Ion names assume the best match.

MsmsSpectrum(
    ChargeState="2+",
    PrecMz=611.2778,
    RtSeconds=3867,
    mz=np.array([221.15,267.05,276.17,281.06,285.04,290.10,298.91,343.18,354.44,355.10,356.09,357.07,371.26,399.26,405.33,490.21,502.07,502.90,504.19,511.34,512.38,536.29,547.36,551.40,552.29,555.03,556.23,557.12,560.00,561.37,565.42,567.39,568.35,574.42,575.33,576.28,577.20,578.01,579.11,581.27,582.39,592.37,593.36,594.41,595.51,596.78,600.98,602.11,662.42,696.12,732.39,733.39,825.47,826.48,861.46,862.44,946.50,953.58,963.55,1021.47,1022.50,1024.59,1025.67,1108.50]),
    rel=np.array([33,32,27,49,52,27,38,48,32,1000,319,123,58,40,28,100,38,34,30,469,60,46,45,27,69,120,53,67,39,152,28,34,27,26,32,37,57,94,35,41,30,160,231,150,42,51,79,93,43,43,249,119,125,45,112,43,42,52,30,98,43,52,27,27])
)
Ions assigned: 276.17 y2 +EK, 405.33 y3 +E, 536.29 y4 +M, 732.39 y6 +PV, 861.46 y7 +E, 1021.47 y8 +C(+57.02), 511.34 y8++, 1108.50 y9 +S, 555.03 y9++, 490.21 b4, 946.50 b8, 343.18 b3-H2O, 602.11 precursor-H2O++, 733.39 y6 13C, 862.44 y7 13C, 1022.50 y8 13C
Proposed peptide: LSC(+57.02)EPVMEEK (99%)
Modified residues: carbamidomethylation on C3 | Chemical formula: C50H84N12O19S2 | Calculated monoisotopic mass: 1220.5417 Da | Precursor error: -0.5 ppm | Intensity explained: 29% | Bonds covered: 7 of 9 | Protein: Cdc42 effector protein 3 (CDC42EP3, Q9UKI2) | Protein's organism: Homo sapiens | Order not shown by the fragments: P5-V6, E9-K10

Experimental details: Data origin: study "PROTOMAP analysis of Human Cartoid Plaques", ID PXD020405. Species of origin: Homo sapiens. Sample details: material: carotid atherosclerotic plaque tissue; clinical group: carotid atherosclerosis; method: SDS-PAGE in-gel tryptic digest, label-free LC-MS/MS; fraction: gel band 15. Digest: trypsin. Fragmentation method: CID. Fragment m/z values are accurate only to about 0.5.